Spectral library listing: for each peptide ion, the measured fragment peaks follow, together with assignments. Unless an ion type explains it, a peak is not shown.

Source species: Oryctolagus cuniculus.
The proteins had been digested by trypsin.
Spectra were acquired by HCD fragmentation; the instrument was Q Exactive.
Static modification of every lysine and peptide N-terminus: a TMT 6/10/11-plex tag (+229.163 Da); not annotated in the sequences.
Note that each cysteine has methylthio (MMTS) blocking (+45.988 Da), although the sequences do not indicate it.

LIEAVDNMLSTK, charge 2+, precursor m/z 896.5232
230.170 (100) <tag ion>
315.258 (21) <a1>
343.253 (41) <b1>
376.274 (24) <y1>
456.337 (17) <b2>
564.356 (16) <y3>
585.380 (36) <b3>
656.419 (18) <b4>
677.440 (17) <y4>
984.551 (18) <b7>
Estimated confidence: 0.99

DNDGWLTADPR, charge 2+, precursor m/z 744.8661
175.119 (32) <y1>
255.145 (11) <y2-NH3>
272.172 (100) <y2>
574.266 (13) <b3>
631.290 (8) <b4>
817.366 (9) <b5>
Estimated confidence: 0.99

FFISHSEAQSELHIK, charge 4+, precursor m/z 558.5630
101.071 (4) <Imm-Q>
102.055 (4) <Imm-E>
110.072 (100) <Imm-H>
120.081 (5) <Imm-F>
189.087 (2) <int SE-CO>
197.103 (2) <int SH-CO>
200.102 (4) <int AQ>
207.087 (2) <int SH-H2O>
216.098 (1) <int QS>
217.081 (5) <int SE>
223.155 (4) <int LH-CO>
225.098 (4) <int SH>
230.170 (10) <tag ion>
251.150 (4) <int LH>
270.108 (2) <int SEA-H2O>
288.118 (2) <int SEA>
313.712 (6) <y3++>
349.244 (3) <a1>
370.254 (2) <y4++>
376.275 (26) <y1>
377.238 (10) <b1>
422.239 (3) <b5-H2O++>
431.245 (2) <b5++>
465.755 (3) <b6-H2O++>
474.760 (4) <b6++>
489.359 (23) <y2>
496.312 (3) <a2>
524.307 (16) <b2>
530.276 (3) <b7-H2O++>
539.281 (5) <b7++>
565.793 (2) <b8-H2O++>
574.800 (6) <b8++>
609.394 (2) <a3>
626.418 (10) <y3>
629.822 (2) <b9-H2O++>
630.323 (2) <b9-H2O++ iso1>
637.389 (8) <b3>
638.831 (2) <b9++>
639.331 (3) <b9++ iso1>
673.340 (3) <b10-H2O++>
685.873 (2) <y10++>
706.412 (3) <b4-H2O>
724.423 (12) <b4>
737.860 (2) <b11-H2O++>
739.502 (2) <y4>
955.578 (2) <y6>
Estimated confidence: 0.99

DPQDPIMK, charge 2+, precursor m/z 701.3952
230.170 (82) <tag ion>
345.197 (73) <b1>
376.275 (35) <y1>
507.315 (27) <y2>
685.335 (66) <b4>
717.453 (100) <y4>
1057.589 (24) <y7>
Estimated confidence: 0.95

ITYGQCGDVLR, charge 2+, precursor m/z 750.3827
101.071 (4) <Imm-Q>
112.087 (7) <Imm-R-NH3>
136.076 (6) <Imm-Y>
157.108 (2) <y1-H2O>
158.092 (12) <y1-NH3>
175.119 (72) <y1>
185.165 (5) <int VL-CO>
186.087 (8) <int GQ>
213.159 (5) <int VL>
230.170 (100) <tag ion>
237.123 (6) <int TY-CO>
265.118 (4) <int TY>
271.176 (14) <y2-NH3>
272.124 (3) <int GDV>
288.203 (7) <y2>
315.259 (35) <a1>
322.052 (10) <int CGD>
335.085 (2) <int GQC>
343.254 (28) <b1>
349.151 (2) <int YGQ>
370.245 (3) <y3-NH3>
387.271 (54) <y3>
416.306 (5) <a2>
421.121 (2) <int CGDV>
444.302 (23) <b2>
484.289 (2) <y4-H2O>
485.272 (3) <y4-NH3>
502.301 (3) <y4>
559.317 (3) <y5>
579.368 (5) <a3>
607.365 (12) <b3>
664.386 (12) <b4>
708.317 (4) <y6>
741.374 (2) <prec-H2O++>
764.449 (5) <a5>
792.443 (17) <b5>
893.397 (11) <y8>
941.444 (2) <b6>
998.468 (2) <b7>
1056.460 (10) <y9>
1113.491 (38) <b8>
1157.508 (23) <y10>
1212.556 (3) <b9>
Estimated confidence: 0.99